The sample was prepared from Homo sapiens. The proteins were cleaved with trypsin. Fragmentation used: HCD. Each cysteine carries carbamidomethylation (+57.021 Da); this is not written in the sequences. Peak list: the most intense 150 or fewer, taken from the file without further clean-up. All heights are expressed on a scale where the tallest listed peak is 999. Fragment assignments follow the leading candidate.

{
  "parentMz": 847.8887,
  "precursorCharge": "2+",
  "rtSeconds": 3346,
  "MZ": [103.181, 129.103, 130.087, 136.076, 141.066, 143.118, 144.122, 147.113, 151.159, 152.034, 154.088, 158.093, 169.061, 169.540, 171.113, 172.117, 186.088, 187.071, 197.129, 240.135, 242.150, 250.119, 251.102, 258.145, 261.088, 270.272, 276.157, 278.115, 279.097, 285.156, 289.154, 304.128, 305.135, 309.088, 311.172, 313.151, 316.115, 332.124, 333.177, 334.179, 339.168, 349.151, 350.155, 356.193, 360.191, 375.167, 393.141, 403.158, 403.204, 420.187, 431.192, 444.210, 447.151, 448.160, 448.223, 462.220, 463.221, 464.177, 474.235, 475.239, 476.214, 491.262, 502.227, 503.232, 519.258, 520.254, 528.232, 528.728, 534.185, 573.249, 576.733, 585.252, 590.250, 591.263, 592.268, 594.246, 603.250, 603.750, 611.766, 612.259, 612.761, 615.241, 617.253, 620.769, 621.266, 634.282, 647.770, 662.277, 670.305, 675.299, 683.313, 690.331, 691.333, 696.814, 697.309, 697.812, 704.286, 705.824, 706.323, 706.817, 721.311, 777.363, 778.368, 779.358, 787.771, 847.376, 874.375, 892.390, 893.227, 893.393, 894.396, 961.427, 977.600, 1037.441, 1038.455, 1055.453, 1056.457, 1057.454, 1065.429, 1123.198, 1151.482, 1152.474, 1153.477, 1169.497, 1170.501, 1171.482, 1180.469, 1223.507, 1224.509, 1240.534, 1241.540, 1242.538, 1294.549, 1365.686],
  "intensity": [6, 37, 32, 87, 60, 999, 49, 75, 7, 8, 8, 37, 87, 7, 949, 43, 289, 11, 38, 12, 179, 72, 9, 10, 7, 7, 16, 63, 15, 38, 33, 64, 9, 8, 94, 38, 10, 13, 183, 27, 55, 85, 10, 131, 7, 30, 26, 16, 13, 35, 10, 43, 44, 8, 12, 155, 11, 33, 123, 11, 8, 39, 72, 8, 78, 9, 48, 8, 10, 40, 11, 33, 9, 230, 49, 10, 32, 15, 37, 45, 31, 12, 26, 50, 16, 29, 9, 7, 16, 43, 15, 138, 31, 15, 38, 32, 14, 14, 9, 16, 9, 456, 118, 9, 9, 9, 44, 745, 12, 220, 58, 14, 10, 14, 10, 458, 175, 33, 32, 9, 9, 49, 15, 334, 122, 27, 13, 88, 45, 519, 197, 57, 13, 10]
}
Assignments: 147.113 y1 +K, 276.157 y2 +E, 333.177 y3 +G, 462.220 y4 +E, 591.263 y5 +E, 690.331 y6 +V, 777.363 y7 +S, 892.390 y8 +D, 1055.453 y9 +Y, 528.232 y9(2+), 1169.497 y10 +N, 585.252 y10(2+), 1240.534 y11 +A, 620.769 y11(2+), 670.305 y12(2+) +V, 705.824 y13(2+) +A, 285.156 b3 +GGK(ac), 356.193 b4 +A, 129.103 y1-H2O, 130.087 y1-NH3, 258.145 y2-H2O, 444.210 y4-H2O, 573.249 y5-H2O, 874.375 y8-H2O, 1037.441 y9-H2O, 1151.482 y10-H2O, 1152.474 y10-NH3, 576.733 y10-NH3(2+), 1223.507 y11-NH3, 611.766 y11-H2O(2+), 612.259 y11-NH3(2+), 696.814 y13-H2O(2+), 697.309 y13-NH3(2+), 339.168 b4-NH3, 158.093 internal-AN-CO, 169.061 internal-EG-H2O, 171.113 internal-AV, 186.088 internal-AN, 187.071 internal-EG, 242.150 internal-K(ac)A, 250.119 internal-NY-CO, 251.102 internal-YD-CO, 278.115 internal-NY, 279.097 internal-YD, 316.115 internal-EEG, 349.151 internal-ANY, 393.141 internal-NYD, 448.223 internal-VANY, 464.177 internal-ANYD, 136.076 imm. Y, 143.118 imm. K(ac), 144.122 imm. K(ac) 13C, 172.117 internal-AV 13C, 334.179 y3 13C, 350.155 internal-ANY 13C, 463.221 y4 13C, 592.268 y5 13C, 612.761 y11-NH3(2+) 13C, 621.266 y11(2+) 13C, 691.333 y6 13C, 697.812 y13-NH3(2+) 13C, 706.323 y13(2+) 13C, 778.368 y7 13C, 893.393 y8 13C, 894.396 y8 13C2, 1056.457 y9 13C, 1057.454 y9 13C2, 1153.477 y10-NH3 13C, 1170.501 y10 13C, 1224.509 y11-NH3 13C, 1241.540 y11 13C, 1242.538 y11 13C2
Candidates:
1. GGK(ac)AVANYDSVEEGEK, 80%
2. (ac)-GGKAVANYDSVEEGEK, 10%
From protein: Peroxisomal multifunctional enzyme type 2 (HSD17B4, P51659) | Protein's organism: Homo sapiens | Observed mass: 1693.763 Da